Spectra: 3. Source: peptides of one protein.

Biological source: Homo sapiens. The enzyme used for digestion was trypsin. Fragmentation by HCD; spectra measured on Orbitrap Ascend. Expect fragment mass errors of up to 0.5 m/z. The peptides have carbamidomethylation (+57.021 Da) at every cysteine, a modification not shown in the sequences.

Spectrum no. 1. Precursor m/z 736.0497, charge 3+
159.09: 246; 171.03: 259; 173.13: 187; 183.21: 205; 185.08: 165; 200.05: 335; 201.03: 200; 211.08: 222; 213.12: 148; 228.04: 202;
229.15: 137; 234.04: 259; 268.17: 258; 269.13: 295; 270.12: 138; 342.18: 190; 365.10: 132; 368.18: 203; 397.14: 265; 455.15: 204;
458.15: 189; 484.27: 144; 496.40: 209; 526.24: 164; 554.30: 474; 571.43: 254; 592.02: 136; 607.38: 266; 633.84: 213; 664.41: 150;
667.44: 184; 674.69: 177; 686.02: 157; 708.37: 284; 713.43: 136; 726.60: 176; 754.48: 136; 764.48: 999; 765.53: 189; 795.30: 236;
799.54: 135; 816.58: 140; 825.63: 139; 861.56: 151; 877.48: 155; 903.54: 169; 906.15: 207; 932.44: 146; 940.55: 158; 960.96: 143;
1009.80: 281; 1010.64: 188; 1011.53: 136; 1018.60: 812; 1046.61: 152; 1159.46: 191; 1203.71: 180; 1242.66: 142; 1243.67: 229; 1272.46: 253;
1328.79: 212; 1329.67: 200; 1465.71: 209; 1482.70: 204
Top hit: AVDDLNLHSYSNLPIWVNK[Label:13C(6)15N(2)], confident, 99%
Peak identities:
m/z 269.13: y2 +NK[Label:13C(6)15N(2)]
m/z 368.18: y3 +V
m/z 554.30: y4 +W
m/z 667.44: y5 +I
m/z 764.48: y6 +P
m/z 877.48: y7 +L
m/z 496.40: y8²⁺ +N
m/z 1328.79: y11 +SYS
m/z 1465.71: y12 +H
m/z 903.54: y15²⁺ +LNL
m/z 1018.60: y17²⁺ +DD
m/z 171.03: b2 +AV
m/z 268.17: b3-H2O
m/z 159.09: immonium W
m/z 765.53: y6 M+1

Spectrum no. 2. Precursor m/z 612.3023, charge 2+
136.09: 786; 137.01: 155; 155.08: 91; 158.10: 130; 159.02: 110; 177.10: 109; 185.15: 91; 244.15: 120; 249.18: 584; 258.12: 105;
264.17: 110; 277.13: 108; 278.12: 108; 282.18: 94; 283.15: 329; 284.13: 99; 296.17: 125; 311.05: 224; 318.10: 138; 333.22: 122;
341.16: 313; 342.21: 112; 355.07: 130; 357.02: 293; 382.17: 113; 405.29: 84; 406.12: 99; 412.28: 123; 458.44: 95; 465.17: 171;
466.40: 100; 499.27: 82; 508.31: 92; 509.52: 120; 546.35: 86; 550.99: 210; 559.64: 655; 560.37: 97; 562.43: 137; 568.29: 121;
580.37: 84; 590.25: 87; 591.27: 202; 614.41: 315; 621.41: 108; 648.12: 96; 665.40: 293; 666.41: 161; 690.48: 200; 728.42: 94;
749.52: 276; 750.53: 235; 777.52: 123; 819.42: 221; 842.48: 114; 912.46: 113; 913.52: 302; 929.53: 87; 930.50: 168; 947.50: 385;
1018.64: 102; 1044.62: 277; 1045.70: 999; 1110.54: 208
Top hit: LYQEMFAWK[Label:13C(6)15N(2)], confident, 99%
Peak identities:
m/z 155.08: y1 +K[Label:13C(6)15N(2)]
m/z 341.16: y2 +W
m/z 412.28: y3 +A
m/z 559.64: y4 +F
m/z 690.48: y5 +M
m/z 819.42: y6 +E
m/z 947.50: y7 +Q
m/z 1110.54: y8 +Y
m/z 277.13: b2 +LY
m/z 405.29: b3 +Q
m/z 665.40: b5 +EM
m/z 929.53: y7-H2O
m/z 930.50: y7-NH3
m/z 249.18: a2
m/z 136.09: immonium Y
m/z 666.41: b5 M+1

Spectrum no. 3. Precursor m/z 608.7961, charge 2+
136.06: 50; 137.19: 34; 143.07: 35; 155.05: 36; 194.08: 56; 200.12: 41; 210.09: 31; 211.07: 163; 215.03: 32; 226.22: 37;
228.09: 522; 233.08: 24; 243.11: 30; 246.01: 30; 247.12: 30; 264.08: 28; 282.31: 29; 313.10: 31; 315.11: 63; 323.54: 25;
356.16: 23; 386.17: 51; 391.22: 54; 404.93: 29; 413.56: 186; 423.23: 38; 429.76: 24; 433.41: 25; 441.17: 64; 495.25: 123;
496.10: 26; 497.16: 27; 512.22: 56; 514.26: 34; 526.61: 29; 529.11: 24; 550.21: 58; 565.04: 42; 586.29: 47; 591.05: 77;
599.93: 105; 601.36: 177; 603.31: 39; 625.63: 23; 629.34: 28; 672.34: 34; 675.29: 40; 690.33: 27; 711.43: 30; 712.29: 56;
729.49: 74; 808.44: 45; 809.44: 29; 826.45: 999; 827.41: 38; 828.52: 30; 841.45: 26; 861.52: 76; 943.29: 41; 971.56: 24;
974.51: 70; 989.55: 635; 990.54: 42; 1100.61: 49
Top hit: VQYPQSQACK[Label:13C(6)15N(2)], confident, 99%
Peak identities:
m/z 155.05: y1 +K[Label:13C(6)15N(2)]
m/z 315.11: y2 +C
m/z 386.17: y3 +A
m/z 514.26: y4 +Q
m/z 601.36: y5 +S
m/z 729.49: y6 +Q
m/z 826.45: y7 +P
m/z 413.56: y7²⁺
m/z 989.55: y8 +Y
m/z 495.25: y8²⁺
m/z 228.09: b2 +VQ
m/z 391.22: b3 +Y
m/z 711.43: y6-H2O
m/z 808.44: y7-H2O
m/z 971.56: y8-H2O
m/z 1100.61: y9-NH3
m/z 210.09: b2-H2O
m/z 211.07: b2-NH3
m/z 200.12: a2
m/z 599.93: prec-H2O²⁺
m/z 136.06: immonium Y
m/z 827.41: y7 M+1
m/z 990.54: y8 M+1

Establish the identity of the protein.
Cytoplasmic dynein 1 heavy chain 1 (DYNC1H1, Q14204).